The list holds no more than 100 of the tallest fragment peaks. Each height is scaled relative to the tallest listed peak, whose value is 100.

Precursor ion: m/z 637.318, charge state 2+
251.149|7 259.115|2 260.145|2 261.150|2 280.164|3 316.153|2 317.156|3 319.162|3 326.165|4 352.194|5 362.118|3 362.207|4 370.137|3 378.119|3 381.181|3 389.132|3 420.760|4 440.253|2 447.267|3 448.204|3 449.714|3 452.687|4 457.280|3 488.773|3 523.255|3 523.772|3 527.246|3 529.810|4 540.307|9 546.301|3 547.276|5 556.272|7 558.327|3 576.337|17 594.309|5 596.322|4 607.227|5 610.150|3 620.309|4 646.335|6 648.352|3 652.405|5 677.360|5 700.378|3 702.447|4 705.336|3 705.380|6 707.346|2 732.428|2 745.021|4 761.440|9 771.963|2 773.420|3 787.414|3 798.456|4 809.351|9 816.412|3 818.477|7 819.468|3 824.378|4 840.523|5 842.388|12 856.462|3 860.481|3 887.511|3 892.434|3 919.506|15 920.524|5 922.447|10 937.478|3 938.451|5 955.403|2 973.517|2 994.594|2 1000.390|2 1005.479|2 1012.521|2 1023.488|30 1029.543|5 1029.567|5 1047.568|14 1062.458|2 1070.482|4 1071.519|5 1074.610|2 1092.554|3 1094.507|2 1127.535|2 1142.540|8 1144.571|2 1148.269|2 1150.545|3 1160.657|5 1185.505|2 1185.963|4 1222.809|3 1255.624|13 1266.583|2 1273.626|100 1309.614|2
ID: HLTIMMDIDGK
Estimated confidence: high, 99%
Mods: none
Matched intensity: 37%
Source protein: VIP36-like protein (LMAN2L, Q9H0V9)
Location: 221-231
Organism: Homo sapiens
Neutral mass: 1272.621 Da
Residues the ladder does not order: H1-L2
Peak labels: 319.162 [y3 +DGK], 547.276 [y5 +DI], 809.351 [y7 +MM], 922.447 [y8 +I], 1023.488 [y9 +T], 251.149 [b2 +HL], 352.194 [b3 +T], 596.322 [b5 +IM], 842.388 [b7 +MD], 1070.482 [b9 +ID], 1127.535 [b10 +G], 1005.479 [y9-H2O], 447.267 [b4-H2O], 824.378 [b7-H2O], 937.478 [b8-H2O], 1273.626 [parent]

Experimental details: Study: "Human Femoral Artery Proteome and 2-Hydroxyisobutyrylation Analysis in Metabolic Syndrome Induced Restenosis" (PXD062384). This sample is of Homo sapiens origin. For digestion, trypsin was used. Instrument: timsTOF Pro. Processing: isotope clusters collapsed and converted to charge 1; other peaks left as measured.